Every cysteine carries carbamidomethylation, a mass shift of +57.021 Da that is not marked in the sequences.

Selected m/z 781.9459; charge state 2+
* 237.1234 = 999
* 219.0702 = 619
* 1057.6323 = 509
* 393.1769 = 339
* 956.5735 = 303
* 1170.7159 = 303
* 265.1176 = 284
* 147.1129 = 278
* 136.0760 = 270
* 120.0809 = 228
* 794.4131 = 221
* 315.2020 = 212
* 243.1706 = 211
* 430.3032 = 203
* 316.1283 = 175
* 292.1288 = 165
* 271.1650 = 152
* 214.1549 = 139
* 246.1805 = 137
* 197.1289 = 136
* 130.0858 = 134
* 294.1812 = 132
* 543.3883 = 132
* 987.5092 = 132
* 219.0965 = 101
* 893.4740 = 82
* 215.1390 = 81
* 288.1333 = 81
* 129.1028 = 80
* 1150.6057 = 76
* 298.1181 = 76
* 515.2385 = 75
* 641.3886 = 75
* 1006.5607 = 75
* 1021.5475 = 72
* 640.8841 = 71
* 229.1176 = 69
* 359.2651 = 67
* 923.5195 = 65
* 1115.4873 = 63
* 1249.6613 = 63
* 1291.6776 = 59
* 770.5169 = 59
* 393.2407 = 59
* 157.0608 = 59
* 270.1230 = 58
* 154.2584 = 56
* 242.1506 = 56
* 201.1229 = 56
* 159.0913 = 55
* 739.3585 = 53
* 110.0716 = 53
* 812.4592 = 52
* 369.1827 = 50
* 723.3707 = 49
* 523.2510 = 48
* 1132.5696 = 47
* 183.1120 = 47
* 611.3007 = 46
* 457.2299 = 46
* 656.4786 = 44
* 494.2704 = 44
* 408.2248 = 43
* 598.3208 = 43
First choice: TYQLTGENILALVK (prob. 99%)
Molecular formula: C71H119N17O22
Precursor mass error: +3.6 ppm
Backbone bonds with an ion: 11 of 13
Organism: Drosophila melanogaster
Peak assignments: 237.12 -> a2; 1057.63 -> y10; 393.18 -> b3; 956.57 -> y9; 1170.72 -> y11; 265.12 -> b2; 147.11 -> y1; 136.08 -> imm(Y); 430.30 -> y4; 292.13 -> internal YQ; 214.15 -> internal QL-CO; 246.18 -> y2; 197.13 -> internal LT-H2O; 130.09 -> y1-NH3; 543.39 -> y5; 215.14 -> internal LT; 129.10 -> y1-H2O; 641.39 -> y12-H2O++ iso1; 640.88 -> y12-H2O++; 359.27 -> y3; 770.52 -> y7; 242.15 -> internal QL; 656.48 -> y6

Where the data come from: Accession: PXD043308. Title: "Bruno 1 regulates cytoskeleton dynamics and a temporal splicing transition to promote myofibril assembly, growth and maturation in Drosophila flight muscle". Sample organism: Drosophila melanogaster. Experimental condition: material: flight muscle. Digestion: trypsin. Spectra from Q Exactive HF, fragmentation method HCD.